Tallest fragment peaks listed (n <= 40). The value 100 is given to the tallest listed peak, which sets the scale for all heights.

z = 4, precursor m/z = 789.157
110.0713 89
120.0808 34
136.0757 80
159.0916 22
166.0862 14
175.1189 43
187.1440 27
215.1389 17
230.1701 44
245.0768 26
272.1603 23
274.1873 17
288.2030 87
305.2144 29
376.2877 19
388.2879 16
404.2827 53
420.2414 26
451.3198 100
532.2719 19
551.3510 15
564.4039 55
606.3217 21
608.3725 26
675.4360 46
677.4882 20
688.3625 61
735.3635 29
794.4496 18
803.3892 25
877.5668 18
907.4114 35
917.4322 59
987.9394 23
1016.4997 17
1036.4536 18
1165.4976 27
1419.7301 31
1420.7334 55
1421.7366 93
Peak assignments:
- Y immonium, 136.0757
- y1, 175.1189
- a2, 187.1440
- b2, 215.1389
- b3, 272.1603
- y2, 288.2030
- cleaved tag, 305.2144
- y4, 532.2719
- y6, 688.3625
- y7, 803.3892
- y8, 917.4322
- y9, 1016.4997
Peptide call: TLGLYGK[TMTpro]DQQEAALVDMVNDGVEDLR - very likely
Modified residues: a TMTpro tag on K7
Chemical formula: C129[13C]7H222N34[15N]2O47S
Share of listed intensity explained: 33%
Source protein: Glutathione S-transferase P (GSTP1, P09211)
Position in protein: 76-101

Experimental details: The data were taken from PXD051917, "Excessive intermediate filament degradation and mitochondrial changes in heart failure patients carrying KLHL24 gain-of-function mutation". Organism(s): Homo sapiens. The digesting enzyme was trypsin. How were the spectra acquired? On Orbitrap Exploris 480, using HCD.